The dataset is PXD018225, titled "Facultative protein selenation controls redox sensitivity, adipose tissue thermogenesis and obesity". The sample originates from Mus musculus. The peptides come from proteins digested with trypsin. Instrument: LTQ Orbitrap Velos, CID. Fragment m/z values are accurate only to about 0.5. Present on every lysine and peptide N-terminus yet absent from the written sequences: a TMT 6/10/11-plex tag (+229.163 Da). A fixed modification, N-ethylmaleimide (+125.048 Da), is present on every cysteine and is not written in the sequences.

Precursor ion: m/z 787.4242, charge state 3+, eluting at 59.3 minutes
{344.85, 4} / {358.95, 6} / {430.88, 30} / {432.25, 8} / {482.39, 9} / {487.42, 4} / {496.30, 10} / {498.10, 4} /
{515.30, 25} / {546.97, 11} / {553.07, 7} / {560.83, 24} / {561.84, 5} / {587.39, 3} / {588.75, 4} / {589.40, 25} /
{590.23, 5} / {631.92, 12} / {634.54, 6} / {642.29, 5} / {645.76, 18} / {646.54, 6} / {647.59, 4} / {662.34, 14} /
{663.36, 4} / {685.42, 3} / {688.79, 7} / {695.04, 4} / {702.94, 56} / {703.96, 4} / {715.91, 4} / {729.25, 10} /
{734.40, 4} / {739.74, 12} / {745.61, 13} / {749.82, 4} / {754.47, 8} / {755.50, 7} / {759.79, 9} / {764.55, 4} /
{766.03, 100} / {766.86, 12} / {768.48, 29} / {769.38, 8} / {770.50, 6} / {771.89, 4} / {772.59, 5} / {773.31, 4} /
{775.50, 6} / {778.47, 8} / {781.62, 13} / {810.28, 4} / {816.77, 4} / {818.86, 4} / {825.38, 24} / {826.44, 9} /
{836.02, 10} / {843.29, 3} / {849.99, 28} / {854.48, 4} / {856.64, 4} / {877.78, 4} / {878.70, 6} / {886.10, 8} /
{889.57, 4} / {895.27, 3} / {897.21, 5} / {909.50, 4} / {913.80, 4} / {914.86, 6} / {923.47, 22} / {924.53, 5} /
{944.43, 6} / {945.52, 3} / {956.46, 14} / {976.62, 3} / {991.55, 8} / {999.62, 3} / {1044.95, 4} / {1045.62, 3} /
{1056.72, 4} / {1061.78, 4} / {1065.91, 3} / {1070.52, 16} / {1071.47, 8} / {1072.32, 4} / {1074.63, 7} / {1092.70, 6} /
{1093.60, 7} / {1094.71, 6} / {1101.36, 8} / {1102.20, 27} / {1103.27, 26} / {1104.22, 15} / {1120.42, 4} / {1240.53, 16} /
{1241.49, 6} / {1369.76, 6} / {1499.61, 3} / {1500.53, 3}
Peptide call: KEFQEGLNMYFPGVSR - firm, 99%
Mods: only the fixed ones; Theoretical neutral mass: 2359.2400 Da; Error: +4.5 ppm; Cleavages seen: 11 of 15; Organism: Mus musculus; Stretches of unproven order: E2-F3, P12-S15
Explained peaks:
b3²⁺ 432.25
b4²⁺ 496.30
y5 515.30
b5²⁺ 560.83
b1 587.39
b6²⁺ 589.40
b7²⁺ 645.76
y6 662.34
y6 13C 663.36
y12²⁺ 685.42
b8²⁺ 702.94
b9²⁺ 768.48
p-H2O³⁺ 781.62
y7 825.38
y7 13C 826.44
b10²⁺ 849.99
b11²⁺ 923.47
y8 956.46
b4 991.55
y9 1070.52
y9 13C 1071.47
b15²⁺ 1093.60
y11 1240.53
y11 13C 1241.49
y12 1369.76